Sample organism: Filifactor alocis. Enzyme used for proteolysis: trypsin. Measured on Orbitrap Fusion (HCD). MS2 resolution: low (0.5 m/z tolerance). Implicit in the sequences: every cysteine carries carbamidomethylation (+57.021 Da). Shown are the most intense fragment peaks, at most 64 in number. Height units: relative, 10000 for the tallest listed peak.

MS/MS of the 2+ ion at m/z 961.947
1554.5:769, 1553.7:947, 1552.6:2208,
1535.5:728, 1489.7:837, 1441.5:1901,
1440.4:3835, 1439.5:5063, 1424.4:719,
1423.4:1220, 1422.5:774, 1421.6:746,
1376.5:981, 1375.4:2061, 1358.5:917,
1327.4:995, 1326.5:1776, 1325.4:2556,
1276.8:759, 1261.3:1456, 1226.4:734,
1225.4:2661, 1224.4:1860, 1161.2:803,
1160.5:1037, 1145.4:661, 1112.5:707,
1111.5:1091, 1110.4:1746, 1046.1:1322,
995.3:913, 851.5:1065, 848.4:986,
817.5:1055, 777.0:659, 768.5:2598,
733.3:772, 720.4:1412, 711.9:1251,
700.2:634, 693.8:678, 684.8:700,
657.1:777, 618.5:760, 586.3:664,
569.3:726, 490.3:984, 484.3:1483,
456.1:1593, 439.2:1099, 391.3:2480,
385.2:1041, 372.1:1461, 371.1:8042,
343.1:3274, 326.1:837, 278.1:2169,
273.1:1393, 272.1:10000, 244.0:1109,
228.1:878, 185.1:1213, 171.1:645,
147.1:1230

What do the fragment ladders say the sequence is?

The neutral mass calculated from the precursor m/z 961.947 and charge 2+ is 1921.879 Da.

y fragments, read from the C-terminus, starting with one water and one proton (19.018):
y1 147.1: +128.1 = K/Q
y2 278.1: +131.0 = M
y3 391.3: +113.2 = L/I
y4 490.3: +99.0 = V
y6 733.3: +243.0 = possibly D + K/Q, or E + N, or G + W, or R + S
y7 848.4: +115.1 = D
y8 995.3: +146.9 = a gap consistent with F, or M(+15.99)
y9 1110.4: +115.1 = D
y10 1224.4: +114.0 = N
y11 1325.4: +101.0 = T
y12 1439.5: +114.1 = N
y13 1552.6: +113.1 = L/I
The whole peptide (MH+) lies 370.3 above the last y ion, matching residues not identified by this step

With a proton (1.007) as the starting point, the b ladder from the N-terminus reads:
b? 272.1: +271.1 = possibly D + R
b? 371.1: +99.0 = V
b? 484.3: +113.2 = L/I

Putting the steps together: [gap 271.1]VLNTND[gap 146.9]D[gap 243.0]VLM(K/Q). This is not a full sequence. Read L as L or I.

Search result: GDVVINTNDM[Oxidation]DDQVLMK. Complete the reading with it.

271.1 Da is GDV, whose residues add up to 271.117.
146.9 Da is M[Oxidation], whose residues add up to 147.035.
243.0 Da is DQ, whose residues add up to 243.086.
The peptide's calculated mass is 1921.876 Da.

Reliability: 99%
Ion assignments:
b3: 272.1
b4: 371.1
y12: 1439.5
y12 M+1: 1440.4
a4: 343.1
y11: 1325.4
y3: 391.3
y13: 1552.6
y2: 278.1
y10: 1224.4
y11 M+1: 1326.5
y9: 1110.4
a5: 456.1
b5: 484.3
b4 M+1: 372.1
y12++: 720.4
y1: 147.1
a3: 244.0
y9 M+1: 1111.5
y14-H2O++: 817.5
y7: 848.4
y4: 490.3
y13 M+1: 1553.7
y8: 995.3
y12-NH3: 1422.5
y6: 733.3
y12-H2O: 1421.6
y13-NH3: 1535.5
y13++: 777.0